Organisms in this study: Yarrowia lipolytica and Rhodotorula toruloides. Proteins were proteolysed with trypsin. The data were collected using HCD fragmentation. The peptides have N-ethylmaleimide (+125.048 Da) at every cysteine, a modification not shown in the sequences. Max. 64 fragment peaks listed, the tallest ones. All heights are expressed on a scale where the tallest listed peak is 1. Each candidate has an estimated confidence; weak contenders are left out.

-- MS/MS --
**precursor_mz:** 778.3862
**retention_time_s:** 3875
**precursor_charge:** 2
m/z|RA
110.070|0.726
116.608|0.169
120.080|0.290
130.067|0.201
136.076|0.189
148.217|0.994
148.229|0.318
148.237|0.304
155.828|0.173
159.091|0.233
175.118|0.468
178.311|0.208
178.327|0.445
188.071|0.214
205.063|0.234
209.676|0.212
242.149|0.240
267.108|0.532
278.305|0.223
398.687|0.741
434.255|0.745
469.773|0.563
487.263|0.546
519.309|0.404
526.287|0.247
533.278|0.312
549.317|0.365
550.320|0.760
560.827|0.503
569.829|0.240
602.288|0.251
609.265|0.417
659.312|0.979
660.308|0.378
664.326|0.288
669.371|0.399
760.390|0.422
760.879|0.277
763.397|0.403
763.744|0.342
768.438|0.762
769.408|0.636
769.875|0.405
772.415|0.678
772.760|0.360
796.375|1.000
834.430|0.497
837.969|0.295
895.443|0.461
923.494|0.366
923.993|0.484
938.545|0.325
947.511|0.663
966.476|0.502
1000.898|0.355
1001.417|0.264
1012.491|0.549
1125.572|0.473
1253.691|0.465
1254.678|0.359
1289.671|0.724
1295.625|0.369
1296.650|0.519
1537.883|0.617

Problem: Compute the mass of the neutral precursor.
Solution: By the relation M = (m/z − 1.00728) × 2, M is 1554.758 Da.

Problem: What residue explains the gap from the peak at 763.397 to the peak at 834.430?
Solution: With a residue mass of 71.037, alanine (A) matches the gap of 71.033.

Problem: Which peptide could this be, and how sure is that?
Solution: HEDQVLAVMPFNR, probability 99%

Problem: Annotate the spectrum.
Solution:
175.118	y(1)
533.278	y(4)
664.326	y(5)
763.397	y(6)
834.430	y(7)
947.511	y(8)
1289.671	y(11)
267.108	b(2)
609.265	b(5)
769.875	prec-NH3^2
110.070	imm H
120.080	imm F
Likely interfering peptide: RGTSVPAVVAVTDLAVHGDGTPGR (3+), giving y(5) 487.263, y(6) 602.288, y(7) 659.312, b(7) 669.371, b(8) 768.438, y(8) 796.375, y(9) 895.443, b(10) 938.545, y(10) 966.476, b(13) 1253.691